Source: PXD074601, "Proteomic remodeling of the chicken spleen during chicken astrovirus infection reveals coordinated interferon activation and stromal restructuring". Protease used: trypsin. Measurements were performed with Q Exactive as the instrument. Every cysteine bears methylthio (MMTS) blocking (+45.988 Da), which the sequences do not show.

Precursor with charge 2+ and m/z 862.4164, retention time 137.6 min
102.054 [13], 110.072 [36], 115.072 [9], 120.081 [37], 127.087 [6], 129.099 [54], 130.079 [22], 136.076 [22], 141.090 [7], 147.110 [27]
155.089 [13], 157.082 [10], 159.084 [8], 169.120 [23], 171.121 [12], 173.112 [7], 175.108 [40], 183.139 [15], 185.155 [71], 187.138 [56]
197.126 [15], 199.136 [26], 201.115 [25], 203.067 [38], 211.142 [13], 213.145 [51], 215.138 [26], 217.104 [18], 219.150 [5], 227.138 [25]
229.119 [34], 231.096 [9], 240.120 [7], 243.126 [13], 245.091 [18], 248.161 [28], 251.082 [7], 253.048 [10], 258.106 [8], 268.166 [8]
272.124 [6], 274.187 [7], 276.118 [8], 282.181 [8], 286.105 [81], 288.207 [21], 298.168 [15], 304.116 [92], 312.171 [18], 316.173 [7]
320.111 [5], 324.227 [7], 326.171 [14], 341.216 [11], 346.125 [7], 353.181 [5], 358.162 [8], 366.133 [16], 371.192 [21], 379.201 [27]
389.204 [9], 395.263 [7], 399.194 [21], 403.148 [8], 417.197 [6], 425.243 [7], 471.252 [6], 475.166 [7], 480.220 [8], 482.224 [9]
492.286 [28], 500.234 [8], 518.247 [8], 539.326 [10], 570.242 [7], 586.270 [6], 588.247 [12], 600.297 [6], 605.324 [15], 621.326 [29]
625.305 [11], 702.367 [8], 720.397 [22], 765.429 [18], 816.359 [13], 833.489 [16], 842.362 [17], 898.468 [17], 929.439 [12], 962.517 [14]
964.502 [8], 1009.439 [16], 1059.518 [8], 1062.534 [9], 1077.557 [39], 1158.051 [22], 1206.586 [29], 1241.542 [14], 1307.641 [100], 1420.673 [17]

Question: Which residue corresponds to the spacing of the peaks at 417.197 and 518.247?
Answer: A difference of 101.050 is observed; it matches threonine (T), residue mass 101.048.

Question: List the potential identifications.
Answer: SDTITEDELVELMTK - 0.99

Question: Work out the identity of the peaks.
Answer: [(147.11, "y1"), (248.16, "y2"), (379.20, "y3"), (492.29, "y4"), (621.33, "y5"), (720.40, "y6"), (833.49, "y7"), (962.52, "y8"), (1077.56, "y9"), (1206.59, "y10"), (1307.64, "y11"), (203.07, "b2"), (304.12, "b3"), (417.20, "b4"), (518.25, "b5"), (286.11, "b3-H2O"), (399.19, "b4-H2O"), (500.23, "b5-H2O"), (276.12, "a3"), (389.20, "a4"), (346.13, "internal TED"), (358.16, "internal DEL"), (475.17, "internal TEDE"), (102.05, "imm E")]

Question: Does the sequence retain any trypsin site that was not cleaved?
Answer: Missed cleavages: none.

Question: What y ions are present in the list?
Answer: y1, y2, y3, y4, y5, y6, y7, y8, y9, y10 and y11.

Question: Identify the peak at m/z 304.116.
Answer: Assignment for m/z 304.116: b3, i.e. the first 3 residues (SDT), charge 1+.